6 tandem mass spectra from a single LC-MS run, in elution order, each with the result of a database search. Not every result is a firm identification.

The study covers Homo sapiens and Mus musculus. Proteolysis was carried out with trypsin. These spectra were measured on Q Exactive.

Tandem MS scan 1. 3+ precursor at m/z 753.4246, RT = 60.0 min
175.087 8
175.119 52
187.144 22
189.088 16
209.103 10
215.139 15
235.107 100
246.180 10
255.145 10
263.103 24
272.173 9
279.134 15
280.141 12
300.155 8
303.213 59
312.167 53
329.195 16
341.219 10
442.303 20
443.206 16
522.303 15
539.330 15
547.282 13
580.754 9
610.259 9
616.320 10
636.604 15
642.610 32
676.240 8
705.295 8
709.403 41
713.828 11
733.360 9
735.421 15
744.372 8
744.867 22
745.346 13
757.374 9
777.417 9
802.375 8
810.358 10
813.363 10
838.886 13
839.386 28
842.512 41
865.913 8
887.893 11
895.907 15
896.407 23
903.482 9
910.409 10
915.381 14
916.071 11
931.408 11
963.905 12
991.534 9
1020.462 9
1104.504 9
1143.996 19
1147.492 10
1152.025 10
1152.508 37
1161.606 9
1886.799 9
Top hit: unidentified

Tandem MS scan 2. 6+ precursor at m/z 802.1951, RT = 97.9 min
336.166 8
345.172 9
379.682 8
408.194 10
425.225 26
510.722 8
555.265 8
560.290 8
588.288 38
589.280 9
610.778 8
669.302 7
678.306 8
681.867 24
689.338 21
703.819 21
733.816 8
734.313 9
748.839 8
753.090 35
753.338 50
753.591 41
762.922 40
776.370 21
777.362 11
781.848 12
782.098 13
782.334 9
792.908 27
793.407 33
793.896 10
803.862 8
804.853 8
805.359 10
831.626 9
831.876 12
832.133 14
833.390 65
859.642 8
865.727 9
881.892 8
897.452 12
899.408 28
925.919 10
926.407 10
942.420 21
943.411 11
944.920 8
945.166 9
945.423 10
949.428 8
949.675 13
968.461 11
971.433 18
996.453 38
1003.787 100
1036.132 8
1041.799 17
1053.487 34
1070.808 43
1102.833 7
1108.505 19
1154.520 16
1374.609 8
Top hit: none found

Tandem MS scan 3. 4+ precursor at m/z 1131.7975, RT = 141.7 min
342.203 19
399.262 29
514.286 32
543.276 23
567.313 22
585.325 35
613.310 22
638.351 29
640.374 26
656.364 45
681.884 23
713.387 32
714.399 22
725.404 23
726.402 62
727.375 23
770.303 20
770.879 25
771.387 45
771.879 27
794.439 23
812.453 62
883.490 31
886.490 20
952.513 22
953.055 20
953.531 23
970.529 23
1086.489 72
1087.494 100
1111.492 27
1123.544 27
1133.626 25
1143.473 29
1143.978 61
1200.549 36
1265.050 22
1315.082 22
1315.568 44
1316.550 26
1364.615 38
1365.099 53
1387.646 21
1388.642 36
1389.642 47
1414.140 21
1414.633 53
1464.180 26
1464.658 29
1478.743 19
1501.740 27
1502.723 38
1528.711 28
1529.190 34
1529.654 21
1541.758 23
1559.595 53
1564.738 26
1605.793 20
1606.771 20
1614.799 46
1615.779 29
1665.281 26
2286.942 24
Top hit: no reliable match

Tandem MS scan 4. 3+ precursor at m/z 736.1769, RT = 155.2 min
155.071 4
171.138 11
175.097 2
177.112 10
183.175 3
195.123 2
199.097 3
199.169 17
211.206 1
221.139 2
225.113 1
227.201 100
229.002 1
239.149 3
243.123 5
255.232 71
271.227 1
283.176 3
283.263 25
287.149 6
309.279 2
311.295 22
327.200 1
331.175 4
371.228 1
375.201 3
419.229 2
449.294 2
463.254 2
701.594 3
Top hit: unidentified

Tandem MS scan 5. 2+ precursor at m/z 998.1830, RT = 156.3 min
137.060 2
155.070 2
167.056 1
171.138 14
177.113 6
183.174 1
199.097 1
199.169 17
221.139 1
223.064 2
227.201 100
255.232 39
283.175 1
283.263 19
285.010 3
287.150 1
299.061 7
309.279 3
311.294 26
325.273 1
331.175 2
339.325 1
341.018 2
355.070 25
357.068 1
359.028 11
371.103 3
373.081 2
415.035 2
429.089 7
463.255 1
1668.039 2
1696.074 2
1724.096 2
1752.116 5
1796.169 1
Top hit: unknown

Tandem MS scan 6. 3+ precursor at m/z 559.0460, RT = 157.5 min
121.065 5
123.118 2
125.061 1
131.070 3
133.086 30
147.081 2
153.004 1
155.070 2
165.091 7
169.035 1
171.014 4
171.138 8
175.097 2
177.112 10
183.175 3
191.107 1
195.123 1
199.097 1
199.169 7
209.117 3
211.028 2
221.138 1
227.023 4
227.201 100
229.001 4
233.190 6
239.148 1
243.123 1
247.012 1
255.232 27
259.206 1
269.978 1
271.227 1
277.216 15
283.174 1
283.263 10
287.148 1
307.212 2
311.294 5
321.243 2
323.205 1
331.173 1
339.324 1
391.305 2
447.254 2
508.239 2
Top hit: unknown